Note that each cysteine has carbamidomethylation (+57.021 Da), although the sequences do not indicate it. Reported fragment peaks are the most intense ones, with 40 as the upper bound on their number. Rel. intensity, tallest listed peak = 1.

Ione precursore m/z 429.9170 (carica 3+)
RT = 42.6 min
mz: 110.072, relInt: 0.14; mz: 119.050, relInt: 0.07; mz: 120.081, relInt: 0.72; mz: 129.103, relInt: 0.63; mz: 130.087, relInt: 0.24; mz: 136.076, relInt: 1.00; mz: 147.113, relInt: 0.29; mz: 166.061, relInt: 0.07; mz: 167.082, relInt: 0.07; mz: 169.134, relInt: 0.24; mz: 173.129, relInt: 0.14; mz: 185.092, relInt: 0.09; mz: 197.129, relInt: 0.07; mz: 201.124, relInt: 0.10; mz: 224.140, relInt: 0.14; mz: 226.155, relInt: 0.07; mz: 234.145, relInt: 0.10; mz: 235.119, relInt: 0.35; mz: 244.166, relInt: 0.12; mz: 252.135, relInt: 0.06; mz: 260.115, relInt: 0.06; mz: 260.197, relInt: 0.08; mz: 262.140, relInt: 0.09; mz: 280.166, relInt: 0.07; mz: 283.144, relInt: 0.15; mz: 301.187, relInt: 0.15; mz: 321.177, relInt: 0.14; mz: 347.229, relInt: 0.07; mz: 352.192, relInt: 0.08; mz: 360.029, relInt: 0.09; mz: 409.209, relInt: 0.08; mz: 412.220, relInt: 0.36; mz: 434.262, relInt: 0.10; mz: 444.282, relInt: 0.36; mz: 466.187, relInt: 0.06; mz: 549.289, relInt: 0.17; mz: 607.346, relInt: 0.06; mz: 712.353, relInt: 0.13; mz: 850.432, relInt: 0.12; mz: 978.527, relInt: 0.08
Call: LPVKNEYPSIK, 99%
PTMs: none
Chemical formula: C60H98N14O17
Calculated monoisotopic mass: 1286.7234 Da
Precursor error: +4.4 ppm
Matched intensity: 41%
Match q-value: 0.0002
Measured neutral mass: 1286.729 Da
Residues the ladder does not order: L1-V3, N5-E6
Annotation:
m/z 129.103: y1-H2O
m/z 130.087: y1-NH3
m/z 136.076: Y immonium
m/z 147.113: y1
m/z 260.197: y2
m/z 347.229: y3
m/z 444.282: y4
m/z 607.346: y5
m/z 850.432: y7
m/z 978.527: y8

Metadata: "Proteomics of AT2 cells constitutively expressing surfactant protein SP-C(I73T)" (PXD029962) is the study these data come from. Organism(s): Mus musculus. Sample conditions: strain: C57BL/6J; material: isolated lung alveolar type 2 cells; genotype: Sftpc I73T knock-in with Emc3 deletion in AT2 cells (I73T/CreERT;Emc3 flox/flox). Protease used: trypsin. The instrument was Q Exactive HF, and the fragmentation method was HCD.